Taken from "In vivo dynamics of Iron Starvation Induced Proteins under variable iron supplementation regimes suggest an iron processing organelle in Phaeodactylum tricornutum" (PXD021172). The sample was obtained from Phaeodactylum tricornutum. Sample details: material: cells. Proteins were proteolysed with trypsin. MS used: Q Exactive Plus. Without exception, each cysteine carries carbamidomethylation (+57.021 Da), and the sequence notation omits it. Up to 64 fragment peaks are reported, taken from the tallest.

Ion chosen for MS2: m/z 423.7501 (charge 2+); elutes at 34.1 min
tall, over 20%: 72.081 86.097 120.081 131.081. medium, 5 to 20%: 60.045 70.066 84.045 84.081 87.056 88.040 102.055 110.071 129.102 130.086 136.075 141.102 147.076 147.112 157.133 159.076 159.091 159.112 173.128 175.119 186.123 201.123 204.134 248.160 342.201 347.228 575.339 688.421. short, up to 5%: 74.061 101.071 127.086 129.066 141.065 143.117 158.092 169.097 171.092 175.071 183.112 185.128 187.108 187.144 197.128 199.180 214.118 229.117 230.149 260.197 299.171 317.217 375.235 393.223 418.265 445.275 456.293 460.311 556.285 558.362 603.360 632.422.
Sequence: SALDIVTK (confidence 99%)
Formula: C37H67N9O13 | Precursor mass error: -0.2 ppm | Intensity explained: 61% | Bond coverage: 6 of 7 | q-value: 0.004 | From protein: Phytanoyl-CoA dioxygenase (PTTT1_LOCUS26214, A0A8J9X7G7) | Organism: Phaeodactylum tricornutum
Annotation:
a1	60.045
immonium V	72.081
immonium T	74.061
immonium K-NH3	84.081
immonium L/I	86.097
immonium D	88.040
y1-H2O	129.102
y1-NH3	130.086
a2	131.081
b2-H2O	141.065
y1	147.112
int AL-CO	157.133
b2	159.076
int VT-CO	173.128
int VT-H2O	183.112
int AL	185.128
int VT	201.123
int LD	229.117
y2-H2O	230.149
y2	248.160
int LDI	342.201
y3	347.228
y4	460.311
y5	575.339
y6	688.421